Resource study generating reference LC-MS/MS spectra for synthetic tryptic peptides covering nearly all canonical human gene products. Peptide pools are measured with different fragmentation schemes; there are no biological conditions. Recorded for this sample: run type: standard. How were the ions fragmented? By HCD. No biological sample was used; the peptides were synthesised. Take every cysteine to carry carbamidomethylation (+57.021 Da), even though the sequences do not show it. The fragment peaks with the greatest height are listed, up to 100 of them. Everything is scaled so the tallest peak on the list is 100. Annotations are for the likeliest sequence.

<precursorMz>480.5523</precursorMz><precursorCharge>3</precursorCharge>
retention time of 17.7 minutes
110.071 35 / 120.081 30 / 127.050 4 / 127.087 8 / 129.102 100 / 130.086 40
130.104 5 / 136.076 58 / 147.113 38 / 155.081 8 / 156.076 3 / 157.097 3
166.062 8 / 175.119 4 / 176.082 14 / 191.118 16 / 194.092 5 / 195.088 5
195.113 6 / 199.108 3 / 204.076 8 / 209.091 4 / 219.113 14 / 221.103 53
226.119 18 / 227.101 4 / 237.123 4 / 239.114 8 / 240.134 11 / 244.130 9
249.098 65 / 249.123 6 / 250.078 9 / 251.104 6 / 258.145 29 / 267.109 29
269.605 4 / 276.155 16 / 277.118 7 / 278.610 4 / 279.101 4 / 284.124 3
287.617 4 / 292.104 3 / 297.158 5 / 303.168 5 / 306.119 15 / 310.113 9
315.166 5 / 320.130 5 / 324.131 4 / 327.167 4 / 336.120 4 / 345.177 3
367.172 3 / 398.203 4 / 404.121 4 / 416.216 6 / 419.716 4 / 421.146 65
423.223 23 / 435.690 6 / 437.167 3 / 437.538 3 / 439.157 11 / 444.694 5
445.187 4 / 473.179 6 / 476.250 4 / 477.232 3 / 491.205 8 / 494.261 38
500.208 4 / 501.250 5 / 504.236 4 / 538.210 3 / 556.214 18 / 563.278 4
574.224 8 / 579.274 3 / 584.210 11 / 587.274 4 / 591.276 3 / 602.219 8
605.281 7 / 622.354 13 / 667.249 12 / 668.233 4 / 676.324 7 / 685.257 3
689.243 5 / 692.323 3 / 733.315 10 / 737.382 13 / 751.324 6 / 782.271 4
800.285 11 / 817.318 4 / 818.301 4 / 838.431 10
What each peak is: 147.113: y1, 276.155: y2, 423.223: y3, 494.261: y4, 622.354: y5, 737.382: y6, 838.431: y7, 419.716: y7++, 501.250: y8++, 587.274: y10++, 437.538: y11+++, 267.109: b2, 324.131: b3, 439.157: b4, 602.219: b5, 818.301: b7, 129.102: y1-H2O, 130.086: y1-NH3, 258.145: y2-H2O, 476.250: y4-H2O, 477.232: y4-NH3, 303.168: y5-NH3++, 249.098: b2-H2O, 306.119: b3-H2O, 421.146: b4-H2O, 584.210: b5-H2O, 685.257: b6-H2O, 800.285: b7-H2O, 500.208: b9-H2O++, 239.114: a2, 574.224: a5, 191.118: internal-AF-CO, 195.088: internal-HG, 219.113: internal-AF, 244.130: internal-DK, 249.123: internal-FE-CO, 277.118: internal-FE, 310.113: internal-HGD, 315.166: internal-DKA, 327.167: internal-TDK-H2O, 336.120: internal-GDY, 345.177: internal-TDK, 416.216: internal-TDKA, 437.167: internal-GDYT, 473.179: internal-HGDY, 110.071: Imm-H, 120.081: Imm-F, 136.076: Imm-Y, 130.104: y1-H2O 13C
Call: EHGDYTDKAFEK 0.99
Formula: C63H90N16O23
Theoretical neutral mass: 1438.6365 Da
Precursor error: -1.0 ppm
Share of listed intensity explained: 70%
Observed mass: 1438.635 Da
Order taken from the database: none